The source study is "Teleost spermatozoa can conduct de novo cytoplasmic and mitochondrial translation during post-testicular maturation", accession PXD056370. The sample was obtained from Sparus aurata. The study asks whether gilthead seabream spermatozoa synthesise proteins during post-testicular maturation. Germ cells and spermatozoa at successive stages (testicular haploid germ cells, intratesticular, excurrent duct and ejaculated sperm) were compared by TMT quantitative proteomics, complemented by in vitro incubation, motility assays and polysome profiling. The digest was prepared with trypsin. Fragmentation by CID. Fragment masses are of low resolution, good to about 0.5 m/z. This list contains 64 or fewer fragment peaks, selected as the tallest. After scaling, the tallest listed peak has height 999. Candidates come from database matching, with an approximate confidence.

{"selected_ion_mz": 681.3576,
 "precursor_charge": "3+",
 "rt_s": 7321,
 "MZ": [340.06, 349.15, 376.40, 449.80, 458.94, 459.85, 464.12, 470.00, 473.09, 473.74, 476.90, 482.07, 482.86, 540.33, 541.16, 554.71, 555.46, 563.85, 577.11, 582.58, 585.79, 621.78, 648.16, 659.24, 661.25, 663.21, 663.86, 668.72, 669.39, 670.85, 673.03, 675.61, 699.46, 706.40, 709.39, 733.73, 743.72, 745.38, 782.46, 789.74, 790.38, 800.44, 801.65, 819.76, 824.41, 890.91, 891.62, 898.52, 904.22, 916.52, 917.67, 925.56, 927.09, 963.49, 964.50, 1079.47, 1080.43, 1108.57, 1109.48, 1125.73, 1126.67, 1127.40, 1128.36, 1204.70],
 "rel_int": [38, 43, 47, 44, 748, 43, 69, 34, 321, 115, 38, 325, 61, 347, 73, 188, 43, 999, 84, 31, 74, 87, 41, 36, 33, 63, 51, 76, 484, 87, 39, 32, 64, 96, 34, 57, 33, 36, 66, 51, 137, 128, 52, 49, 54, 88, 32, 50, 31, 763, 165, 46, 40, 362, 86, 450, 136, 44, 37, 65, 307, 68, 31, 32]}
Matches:
* (tmt)-ELLNTYYPIEIDSSR, 99%
Monoisotopic mass: 2041.0571 Da; Precursor mass error: -3.0 ppm; Explained intensity: 65%
Explained peaks:
* 349.15 = y3
* 458.94 = y8++
* 464.12 = y4
* 540.33 = y9++
* 554.71 = b7-H2O++
* 563.85 = b7++
* 577.11 = y5
* 621.78 = y10++
* 699.46 = b4
* 706.40 = y6
* 782.46 = b5-H2O
* 790.38 = b11++
* 800.44 = b5
* 890.91 = b13++
* 916.52 = y8
* 917.67 = y8 13C
* 963.49 = b6
* 964.50 = b6 13C
* 1079.47 = y9
* 1080.43 = y9 13C
* 1108.57 = b7-H2O
* 1109.48 = b7-H2O 13C
* 1126.67 = b7